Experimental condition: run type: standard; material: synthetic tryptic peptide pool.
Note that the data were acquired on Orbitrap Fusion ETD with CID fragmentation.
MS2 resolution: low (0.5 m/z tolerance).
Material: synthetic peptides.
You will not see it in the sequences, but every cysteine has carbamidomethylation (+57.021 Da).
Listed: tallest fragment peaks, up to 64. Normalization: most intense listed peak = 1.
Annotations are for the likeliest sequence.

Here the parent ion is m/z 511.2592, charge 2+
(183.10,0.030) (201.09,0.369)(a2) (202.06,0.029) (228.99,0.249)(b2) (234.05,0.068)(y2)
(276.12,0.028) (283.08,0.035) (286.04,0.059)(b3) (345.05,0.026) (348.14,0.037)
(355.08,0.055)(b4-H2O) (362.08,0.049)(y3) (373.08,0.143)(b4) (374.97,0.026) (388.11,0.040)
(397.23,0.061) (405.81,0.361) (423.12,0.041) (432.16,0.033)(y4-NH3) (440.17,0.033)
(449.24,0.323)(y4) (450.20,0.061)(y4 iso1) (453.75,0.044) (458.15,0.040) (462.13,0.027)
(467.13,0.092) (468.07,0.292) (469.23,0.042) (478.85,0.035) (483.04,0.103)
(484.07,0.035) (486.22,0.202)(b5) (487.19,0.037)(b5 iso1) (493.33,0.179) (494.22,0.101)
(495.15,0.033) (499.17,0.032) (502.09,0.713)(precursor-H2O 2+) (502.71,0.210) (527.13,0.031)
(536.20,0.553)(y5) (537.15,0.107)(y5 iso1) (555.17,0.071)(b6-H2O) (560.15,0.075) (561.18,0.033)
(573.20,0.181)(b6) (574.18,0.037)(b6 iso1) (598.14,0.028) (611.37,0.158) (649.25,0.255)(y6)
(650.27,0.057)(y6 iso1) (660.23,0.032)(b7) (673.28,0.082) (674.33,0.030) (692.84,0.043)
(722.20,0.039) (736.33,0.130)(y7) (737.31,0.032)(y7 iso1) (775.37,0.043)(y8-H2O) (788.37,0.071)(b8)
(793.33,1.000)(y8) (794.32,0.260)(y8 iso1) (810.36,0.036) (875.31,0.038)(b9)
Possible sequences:
1. DLGSLSSQSK	near certain
PTMs: none; Chemical formula: C41H72N12O18; Matched intensity: 67%; Bond coverage: 8 of 9; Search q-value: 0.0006; Measured neutral mass: 1020.504 Da; Order not fixed by the main ion series: D1-L2